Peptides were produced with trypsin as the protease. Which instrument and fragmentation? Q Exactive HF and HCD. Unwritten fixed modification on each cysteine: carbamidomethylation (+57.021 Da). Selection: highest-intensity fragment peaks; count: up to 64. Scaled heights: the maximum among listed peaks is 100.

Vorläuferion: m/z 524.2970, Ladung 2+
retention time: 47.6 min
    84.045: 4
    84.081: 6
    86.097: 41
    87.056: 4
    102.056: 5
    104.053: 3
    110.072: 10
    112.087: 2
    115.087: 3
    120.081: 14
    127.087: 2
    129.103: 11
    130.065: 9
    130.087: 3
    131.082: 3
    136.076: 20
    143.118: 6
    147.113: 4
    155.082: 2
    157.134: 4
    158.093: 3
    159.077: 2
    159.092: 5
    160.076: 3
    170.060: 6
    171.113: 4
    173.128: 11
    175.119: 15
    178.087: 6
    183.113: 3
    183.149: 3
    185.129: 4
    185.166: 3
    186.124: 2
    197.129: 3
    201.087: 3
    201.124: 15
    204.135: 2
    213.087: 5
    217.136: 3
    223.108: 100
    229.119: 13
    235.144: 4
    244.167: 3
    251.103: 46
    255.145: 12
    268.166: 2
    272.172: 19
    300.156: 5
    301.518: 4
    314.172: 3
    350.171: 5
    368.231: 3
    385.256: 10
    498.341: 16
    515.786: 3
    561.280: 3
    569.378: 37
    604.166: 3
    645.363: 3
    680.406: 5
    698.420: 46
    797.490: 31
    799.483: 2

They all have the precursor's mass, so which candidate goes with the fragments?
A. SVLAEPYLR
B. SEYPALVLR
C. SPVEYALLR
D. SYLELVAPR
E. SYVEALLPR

SYVEALLPR, candidate E. The b and y ions that match come to 1 for A, 1 for B, 1 for C, 4 for D and 9 for E.

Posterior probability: 0.99
Labelled peaks: 175.12 = y1 | 272.17 = y2 | 385.26 = y3 | 498.34 = y4 | 569.38 = y5 | 698.42 = y6 | 797.49 = y7 | 251.10 = b2 | 350.17 = b3 | 158.09 = y1-NH3 | 255.15 = y2-NH3 | 368.23 = y3-NH3 | 680.41 = y6-H2O | 223.11 = a2 | 515.79 = precursor-NH3++ | 157.13 = internal-AL-CO | 185.13 = internal-AL | 201.09 = internal-EA | 201.12 = internal-VE-CO | 229.12 = internal-VE | 300.16 = internal-VEA | 314.17 = internal-EAL | 84.05 = Imm-E-H2O | 86.10 = Imm-L/I | 102.06 = Imm-E | 112.09 = Imm-R-NH3 | 136.08 = Imm-Y